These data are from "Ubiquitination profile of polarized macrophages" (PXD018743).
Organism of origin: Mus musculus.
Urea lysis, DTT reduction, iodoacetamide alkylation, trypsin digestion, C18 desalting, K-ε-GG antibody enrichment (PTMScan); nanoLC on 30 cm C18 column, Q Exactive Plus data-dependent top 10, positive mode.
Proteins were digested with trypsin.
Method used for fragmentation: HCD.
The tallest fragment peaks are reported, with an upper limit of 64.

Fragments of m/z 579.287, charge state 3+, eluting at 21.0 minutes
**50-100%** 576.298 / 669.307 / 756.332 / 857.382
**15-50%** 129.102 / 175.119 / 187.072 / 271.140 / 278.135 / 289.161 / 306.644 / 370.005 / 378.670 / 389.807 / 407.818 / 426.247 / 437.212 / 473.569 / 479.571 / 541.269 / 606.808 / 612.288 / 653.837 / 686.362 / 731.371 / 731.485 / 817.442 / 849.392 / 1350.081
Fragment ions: y1 = 175.119, b2 = 187.072, y4²⁺ = 278.135, y2 = 289.161, y5²⁺ = 306.644, y7²⁺ = 378.670, b4 = 437.212, y12³⁺ = 479.571, y10²⁺ = 606.808, y5 = 612.288, y6 = 669.307, y7 = 756.332, y8 = 857.382
Peptide: GELHSK[GG]LTSGGHENR - almost certain, 99%
Molecular formula: C70H114N26O26
Monoisotopic mass: 1734.8398 Da
Bonds covered: 11 of 14
Organism: Mus musculus
Order not fixed by the main ion series: G1-E2, K6-L7, H12-E13